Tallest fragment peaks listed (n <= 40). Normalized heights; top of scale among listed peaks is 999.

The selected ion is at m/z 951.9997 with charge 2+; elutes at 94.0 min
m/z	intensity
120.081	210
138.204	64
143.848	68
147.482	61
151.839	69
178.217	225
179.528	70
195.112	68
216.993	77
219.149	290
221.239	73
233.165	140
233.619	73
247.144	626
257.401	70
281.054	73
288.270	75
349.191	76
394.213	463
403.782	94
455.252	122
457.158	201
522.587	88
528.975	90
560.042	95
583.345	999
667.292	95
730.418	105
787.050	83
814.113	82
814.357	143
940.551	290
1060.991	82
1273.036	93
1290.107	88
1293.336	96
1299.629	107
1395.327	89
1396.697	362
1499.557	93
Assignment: FVFIPEDDPLFPPIEK - 90%
Mods: none; Calculated mass: 1901.9815 Da; Explained intensity: 58%; Bonds covered: 6 of 15; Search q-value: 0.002; Protein: RNA cytosine C(5)-methyltransferase NSUN2 (NSUN2, Q08J23); Species: Homo sapiens; Stretches of unproven order: F1-V2, P5-D8, P9-L10, P12-K16
Identified fragments:
120.081	210	imm F
138.204	64	unknown
143.848	68	unknown
147.482	61	unknown
151.839	69	unknown
178.217	225	unknown
179.528	70	unknown
195.112	68	internal PP
216.993	77	unknown
219.149	290	a2
221.239	73	unknown
233.165	140	unknown
233.619	73	unknown
247.144	626	b2
257.401	70	unknown
281.054	73	unknown
288.270	75	unknown
349.191	76	unknown
394.213	463	b3
403.782	94	unknown
455.252	122	unknown
457.158	201	internal PEDD
522.587	88	unknown
528.975	90	unknown
560.042	95	unknown
583.345	999	y5
667.292	95	internal PEDDPL
730.418	105	y6
787.050	83	unknown
814.113	82	unknown
814.357	143	unknown
940.551	290	y8
1060.991	82	unknown
1273.036	93	unknown
1290.107	88	unknown
1293.336	96	unknown
1299.629	107	unknown
1395.327	89	unknown
1396.697	362	y12
1499.557	93	unknown

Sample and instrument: The origin of the sample is Homo sapiens. The workflow contained no protease digestion step. The mass spectrometer used was Orbitrap Fusion Lumos, with HCD as the fragmentation method.